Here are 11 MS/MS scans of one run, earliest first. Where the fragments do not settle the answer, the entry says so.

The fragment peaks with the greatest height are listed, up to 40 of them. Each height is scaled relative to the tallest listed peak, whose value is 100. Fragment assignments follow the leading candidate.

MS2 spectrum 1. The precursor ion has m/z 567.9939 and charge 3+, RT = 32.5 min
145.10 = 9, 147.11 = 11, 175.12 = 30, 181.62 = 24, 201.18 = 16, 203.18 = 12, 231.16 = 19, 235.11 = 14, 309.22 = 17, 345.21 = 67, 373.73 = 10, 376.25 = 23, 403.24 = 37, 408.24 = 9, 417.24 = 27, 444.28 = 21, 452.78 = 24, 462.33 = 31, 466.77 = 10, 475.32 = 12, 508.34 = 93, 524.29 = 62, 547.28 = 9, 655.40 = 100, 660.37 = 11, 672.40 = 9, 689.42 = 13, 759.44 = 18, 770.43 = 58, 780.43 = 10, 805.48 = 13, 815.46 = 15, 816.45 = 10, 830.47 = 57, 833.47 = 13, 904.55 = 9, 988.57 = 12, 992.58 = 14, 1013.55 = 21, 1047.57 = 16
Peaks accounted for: no assignments
Matches: unknown

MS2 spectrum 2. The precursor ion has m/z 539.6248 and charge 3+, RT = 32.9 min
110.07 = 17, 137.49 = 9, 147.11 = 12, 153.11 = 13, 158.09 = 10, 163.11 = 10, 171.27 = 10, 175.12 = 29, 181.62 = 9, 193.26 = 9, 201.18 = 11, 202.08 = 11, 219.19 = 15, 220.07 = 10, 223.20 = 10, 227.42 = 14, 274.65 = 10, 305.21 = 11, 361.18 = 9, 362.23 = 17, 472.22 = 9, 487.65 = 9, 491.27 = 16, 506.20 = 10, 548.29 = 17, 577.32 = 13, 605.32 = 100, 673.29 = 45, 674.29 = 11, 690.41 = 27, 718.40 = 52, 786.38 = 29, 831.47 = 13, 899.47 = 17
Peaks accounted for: 175.12 = y1; 361.18 = y3; 472.22 = y4; 673.29 = y6; 786.38 = y7; 899.47 = y8; 362.23 = b1; 491.27 = b2; 548.29 = b3; 605.32 = b4; 718.40 = b5; 831.47 = b6; 158.09 = y1-NH3; 577.32 = a4; 690.41 = a5; 202.08 = int. NS
Matches:
#1 [iTRAQ8plex]-GEGGILINSQ[Ammonia-loss]GER (toss-up)
#2 [iTRAQ8plex]-GEGGILIN[Ammonia-loss]SQGER (long shot)

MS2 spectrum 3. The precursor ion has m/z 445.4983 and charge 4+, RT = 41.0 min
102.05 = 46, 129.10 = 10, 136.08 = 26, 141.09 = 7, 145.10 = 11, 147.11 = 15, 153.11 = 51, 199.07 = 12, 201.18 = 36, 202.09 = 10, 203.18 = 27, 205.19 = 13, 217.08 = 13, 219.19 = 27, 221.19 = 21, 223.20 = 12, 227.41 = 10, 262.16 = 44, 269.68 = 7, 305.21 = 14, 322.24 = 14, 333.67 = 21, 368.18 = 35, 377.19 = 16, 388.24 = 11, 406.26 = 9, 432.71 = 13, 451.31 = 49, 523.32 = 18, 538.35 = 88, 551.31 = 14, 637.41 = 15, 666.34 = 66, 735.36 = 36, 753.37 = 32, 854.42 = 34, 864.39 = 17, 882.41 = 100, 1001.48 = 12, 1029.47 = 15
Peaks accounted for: 451.31 = y1; 538.35 = y2; 269.68 = y2^2+; 637.41 = y3; 406.26 = b1; 666.34 = b3; 753.37 = b4; 882.41 = b5; 1029.47 = b6; 551.31 = b2-H2O; 735.36 = b4-H2O; 864.39 = b5-H2O; 854.42 = a5; 1001.48 = a6; 199.07 = int. SE-H2O; 217.08 = int. SE; 102.05 = imm. E; 136.08 = imm. Y; 305.21 = whole tag
Matches:
#1 [iTRAQ8plex]-TYD[Dehydrated]SEFLVSK[iTRAQ8plex] (toss-up)
#2 [iTRAQ8plex]-T[Dehydrated]YDSEFLVSK[iTRAQ8plex] (long shot)

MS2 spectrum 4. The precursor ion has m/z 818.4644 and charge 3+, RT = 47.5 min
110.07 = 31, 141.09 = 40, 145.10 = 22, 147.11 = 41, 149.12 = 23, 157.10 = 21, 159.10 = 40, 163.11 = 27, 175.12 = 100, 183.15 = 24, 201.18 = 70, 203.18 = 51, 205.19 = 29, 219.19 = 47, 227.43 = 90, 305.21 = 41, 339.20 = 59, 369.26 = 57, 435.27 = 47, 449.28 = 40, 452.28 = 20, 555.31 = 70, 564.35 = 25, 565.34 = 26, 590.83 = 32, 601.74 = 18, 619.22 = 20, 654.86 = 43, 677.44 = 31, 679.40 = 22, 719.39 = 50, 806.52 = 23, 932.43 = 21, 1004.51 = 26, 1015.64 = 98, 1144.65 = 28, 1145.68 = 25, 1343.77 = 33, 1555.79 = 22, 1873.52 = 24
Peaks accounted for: 175.12 = y1; 564.35 = y4; 677.44 = y5; 1015.64 = y8; 1144.65 = y9; 1343.77 = y11; 369.26 = b1^2+; 449.28 = b2^2+; 555.31 = b4^2+; 590.83 = b5^2+; 654.86 = b6^2+; 719.39 = b7^2+; 339.20 = int. PLQ; 305.21 = whole tag; 565.34 = y4 M+1
Matches:
#1 [iTRAQ8plex]-K[iTRAQ8plex]C[Carbamidomethyl]PDAQEPLQILYIR isolated at M+1 (near certain)
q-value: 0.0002 | Order taken from the database: P3-D4, P8-Q10, L12-I14

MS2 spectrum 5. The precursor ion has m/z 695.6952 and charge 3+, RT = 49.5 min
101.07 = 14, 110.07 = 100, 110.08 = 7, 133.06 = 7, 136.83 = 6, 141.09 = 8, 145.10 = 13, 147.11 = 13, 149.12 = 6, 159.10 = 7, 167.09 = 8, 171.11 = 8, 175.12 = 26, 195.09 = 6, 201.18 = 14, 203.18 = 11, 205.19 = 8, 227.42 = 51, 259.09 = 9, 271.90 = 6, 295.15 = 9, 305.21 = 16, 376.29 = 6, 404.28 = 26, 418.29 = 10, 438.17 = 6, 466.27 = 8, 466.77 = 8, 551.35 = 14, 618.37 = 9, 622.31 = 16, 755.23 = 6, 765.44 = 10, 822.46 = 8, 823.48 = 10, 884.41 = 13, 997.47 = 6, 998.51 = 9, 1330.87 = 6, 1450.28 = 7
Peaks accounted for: 175.12 = y1; 622.31 = y4; 884.41 = y6; 997.47 = y7; 404.28 = b1; 551.35 = b2; 765.44 = b4; 822.46 = b5; 295.15 = y2-NH3; 376.29 = a1; 167.09 = int. GH-CO; 195.09 = int. GH; 438.17 = int. DGHQ; 101.07 = imm. Q; 110.07 = imm. H; 305.21 = whole tag
Matches:
#1 [iTRAQ8plex]-VFVDGHQLFDFYHR isolated at M+1 (near certain)
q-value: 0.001 | Order taken from the database: V3-D4, H6-Q7, F9-D10, F11-H13

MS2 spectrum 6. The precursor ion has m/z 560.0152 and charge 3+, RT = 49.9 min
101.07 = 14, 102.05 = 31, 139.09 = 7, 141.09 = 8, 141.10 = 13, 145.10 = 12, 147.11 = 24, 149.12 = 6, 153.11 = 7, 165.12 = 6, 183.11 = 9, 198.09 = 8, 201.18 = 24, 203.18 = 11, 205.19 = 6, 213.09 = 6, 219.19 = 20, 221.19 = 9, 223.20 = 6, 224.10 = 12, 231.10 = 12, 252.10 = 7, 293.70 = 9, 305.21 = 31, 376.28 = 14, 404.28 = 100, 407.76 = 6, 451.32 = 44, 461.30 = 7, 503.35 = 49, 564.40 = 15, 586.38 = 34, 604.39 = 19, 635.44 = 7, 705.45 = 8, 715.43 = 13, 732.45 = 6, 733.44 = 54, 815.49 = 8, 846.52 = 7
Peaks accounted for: 451.32 = y1; 564.40 = y2; 635.44 = y3; 404.28 = b1; 503.35 = b2; 604.39 = b3; 733.44 = b4; 846.52 = b5; 815.49 = y5-NH3; 407.76 = y5-H2O^2+; 586.38 = b3-H2O; 715.43 = b4-H2O; 376.28 = a1; 198.09 = int. QS[Dehydrated]; 213.09 = int. TE-H2O; 231.10 = int. TE; 101.07 = imm. Q; 102.05 = imm. E; 305.21 = whole tag
Matches:
#1 [iTRAQ8plex]-VVTELQS[Dehydrated]ALK[iTRAQ8plex] (very likely)
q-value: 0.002 | Taxon: Capra hircus | Order taken from the database: Q6-S7

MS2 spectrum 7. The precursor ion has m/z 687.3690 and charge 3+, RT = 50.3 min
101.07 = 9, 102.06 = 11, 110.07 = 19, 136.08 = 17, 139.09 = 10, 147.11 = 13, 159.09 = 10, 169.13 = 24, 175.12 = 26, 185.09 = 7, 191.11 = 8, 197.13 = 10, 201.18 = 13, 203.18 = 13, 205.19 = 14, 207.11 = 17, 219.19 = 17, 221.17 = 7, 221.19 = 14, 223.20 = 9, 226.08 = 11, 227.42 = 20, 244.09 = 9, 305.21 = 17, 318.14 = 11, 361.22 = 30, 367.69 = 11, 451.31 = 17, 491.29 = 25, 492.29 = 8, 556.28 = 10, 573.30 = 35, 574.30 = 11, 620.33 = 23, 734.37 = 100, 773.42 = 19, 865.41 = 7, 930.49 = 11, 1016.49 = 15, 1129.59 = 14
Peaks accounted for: 175.12 = y1; 361.22 = y3; 573.30 = y5; 773.42 = y7; 1016.49 = y10; 1129.59 = y11; 491.29 = b1; 620.33 = b2; 734.37 = b3; 930.49 = b5; 556.28 = y5-NH3; 169.13 = int. PV-CO; 197.13 = int. PV; 226.08 = int. EN-H2O; 244.09 = int. EN; 102.06 = imm. E; 159.09 = imm. W; 305.21 = whole tag
Matches:
#1 [iTRAQ8plex]-WENPVLGADSLPDSVR isolated at M+1 (very likely)
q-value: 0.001 | Taxon: Capra hircus | Order taken from the database: P4-V5, G7-D9, S10-L11, P12-D13, S14-V15

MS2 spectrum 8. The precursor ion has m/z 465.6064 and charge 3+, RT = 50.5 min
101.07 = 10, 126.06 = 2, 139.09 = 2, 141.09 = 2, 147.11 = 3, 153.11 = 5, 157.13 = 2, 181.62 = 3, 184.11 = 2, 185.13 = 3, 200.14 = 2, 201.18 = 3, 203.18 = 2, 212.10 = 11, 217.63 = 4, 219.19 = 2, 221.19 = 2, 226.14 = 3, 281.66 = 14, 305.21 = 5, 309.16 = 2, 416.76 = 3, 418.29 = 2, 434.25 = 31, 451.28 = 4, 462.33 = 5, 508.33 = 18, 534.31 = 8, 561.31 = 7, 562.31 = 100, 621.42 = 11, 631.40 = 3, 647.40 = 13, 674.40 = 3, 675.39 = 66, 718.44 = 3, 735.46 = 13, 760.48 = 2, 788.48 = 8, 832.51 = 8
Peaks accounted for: no assignments
Matches: unassigned

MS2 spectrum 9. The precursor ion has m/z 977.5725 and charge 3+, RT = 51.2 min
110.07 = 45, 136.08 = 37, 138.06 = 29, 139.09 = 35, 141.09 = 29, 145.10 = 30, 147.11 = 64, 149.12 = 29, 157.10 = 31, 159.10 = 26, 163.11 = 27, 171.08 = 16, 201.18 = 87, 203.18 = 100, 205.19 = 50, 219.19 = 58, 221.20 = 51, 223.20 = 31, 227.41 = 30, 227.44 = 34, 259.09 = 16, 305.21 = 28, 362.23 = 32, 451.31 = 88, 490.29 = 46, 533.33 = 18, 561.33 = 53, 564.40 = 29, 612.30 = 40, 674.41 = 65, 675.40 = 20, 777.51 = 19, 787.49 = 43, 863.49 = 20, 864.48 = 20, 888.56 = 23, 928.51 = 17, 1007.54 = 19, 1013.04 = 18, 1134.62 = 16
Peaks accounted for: 451.31 = y1; 564.40 = y2; 777.51 = y4; 362.23 = b1; 490.29 = b2; 561.33 = b3; 674.41 = b4; 787.49 = b5; 863.49 = b10^2+; 533.33 = a3; 305.21 = whole tag
Matches:
#1 [iTRAQ8plex]-GQALITFEK[iTRAQ8plex]EEVAQNVIK[iTRAQ8plex] isolated at M+1 (very likely)
#2 [iTRAQ8plex]-GQALITFEK[iTRAQ8plex]EEVAQ[Deamidated]NVIK[iTRAQ8plex] (long shot)
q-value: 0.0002 | Taxon: Capra hircus | Order taken from the database: T6-E10, E11-Q14, N15-V16

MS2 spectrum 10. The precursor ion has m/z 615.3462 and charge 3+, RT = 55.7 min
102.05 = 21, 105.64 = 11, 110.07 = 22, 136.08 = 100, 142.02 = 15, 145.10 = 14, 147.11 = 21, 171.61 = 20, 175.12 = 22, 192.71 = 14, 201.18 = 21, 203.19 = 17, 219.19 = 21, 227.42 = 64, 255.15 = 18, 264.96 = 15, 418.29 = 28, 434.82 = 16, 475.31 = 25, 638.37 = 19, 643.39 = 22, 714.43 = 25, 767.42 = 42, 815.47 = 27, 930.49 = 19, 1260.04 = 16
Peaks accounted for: 175.12 = y1; 643.39 = y5; 714.43 = y6; 815.47 = y7; 418.29 = b1; 475.31 = b2; 638.37 = b3; 767.42 = b4; 930.49 = b5; 102.05 = imm. E; 136.08 = imm. Y
Matches:
#1 [iTRAQ8plex]-LGYEYVTALQNLR (near certain)
Order taken from the database: L9-L12

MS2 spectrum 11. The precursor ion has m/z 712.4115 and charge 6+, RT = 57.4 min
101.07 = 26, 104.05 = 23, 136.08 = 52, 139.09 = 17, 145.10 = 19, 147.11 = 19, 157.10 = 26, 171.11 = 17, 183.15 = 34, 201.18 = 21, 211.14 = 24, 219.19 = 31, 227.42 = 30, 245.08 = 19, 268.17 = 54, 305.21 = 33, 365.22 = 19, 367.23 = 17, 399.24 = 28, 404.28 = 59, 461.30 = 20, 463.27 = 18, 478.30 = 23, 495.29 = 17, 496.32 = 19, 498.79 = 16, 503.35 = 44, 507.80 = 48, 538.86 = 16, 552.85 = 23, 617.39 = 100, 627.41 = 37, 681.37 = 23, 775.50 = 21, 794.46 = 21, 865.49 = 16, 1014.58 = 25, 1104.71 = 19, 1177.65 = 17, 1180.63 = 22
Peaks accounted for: 681.37 = y3; 865.49 = y5; 404.28 = b1; 503.35 = b2; 617.39 = b3; 1014.58 = b7; 1177.65 = b8; 268.17 = int. PLG; 365.22 = int. PGPL; 367.23 = int. PLGV; 495.29 = int. PLGVQ; 627.41 = int. PPK[iTRAQ8plex]; 101.07 = imm. Q; 104.05 = imm. M; 136.08 = imm. Y
Matches:
#1 [iTRAQ8plex]-VVNPTQAYLPLGVQLSPPK[iTRAQ8plex]PGPLLPSMALK[iTRAQ8plex]DD isolated at M+1 (very likely)
#2 [iTRAQ8plex]-VVNPTQAYLPLGVQ[Deamidated]LSPPK[iTRAQ8plex]PGPLLPSMALK[iTRAQ8plex]DD (long shot)
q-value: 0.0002 | Order taken from the database: P4-A7, L9-M27, A28-L29, K30-D32

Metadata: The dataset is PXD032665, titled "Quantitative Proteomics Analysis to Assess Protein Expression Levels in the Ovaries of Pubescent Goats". This sample is of Capra hircus origin. Conditions of this sample: strain: Anhui white goat; material: ovary; itraq mix: prepubertal and pubertal ovaries. Cleaved with trypsin. The instrument in this experiment was Q Exactive HF.